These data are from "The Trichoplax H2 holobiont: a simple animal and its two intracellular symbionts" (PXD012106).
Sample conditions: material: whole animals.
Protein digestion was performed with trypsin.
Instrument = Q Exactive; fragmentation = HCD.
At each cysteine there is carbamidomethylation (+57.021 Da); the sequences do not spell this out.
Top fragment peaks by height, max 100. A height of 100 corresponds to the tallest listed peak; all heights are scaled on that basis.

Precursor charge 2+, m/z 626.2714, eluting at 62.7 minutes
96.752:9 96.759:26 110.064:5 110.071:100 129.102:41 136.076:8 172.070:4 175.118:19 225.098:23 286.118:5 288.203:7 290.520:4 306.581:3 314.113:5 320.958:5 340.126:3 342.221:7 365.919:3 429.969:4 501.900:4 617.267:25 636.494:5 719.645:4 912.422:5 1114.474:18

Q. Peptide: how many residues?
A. Number of residues: 10.

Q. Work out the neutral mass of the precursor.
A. The value is 1250.528 Da, the product of (m/z − 1.00728) and 2.

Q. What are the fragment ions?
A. 175.12 y1 +R; 288.20 y2 +L; 912.42 y7; 1114.47 y9 +SD; 225.10 b2 +HS; 340.13 b3 +D; 617.27 p-H2O²⁺; 110.07 immonium H; 136.08 immonium Y

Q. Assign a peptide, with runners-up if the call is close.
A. HSDSMNYELR
How sure: 0.90

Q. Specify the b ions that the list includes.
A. b2 and b3.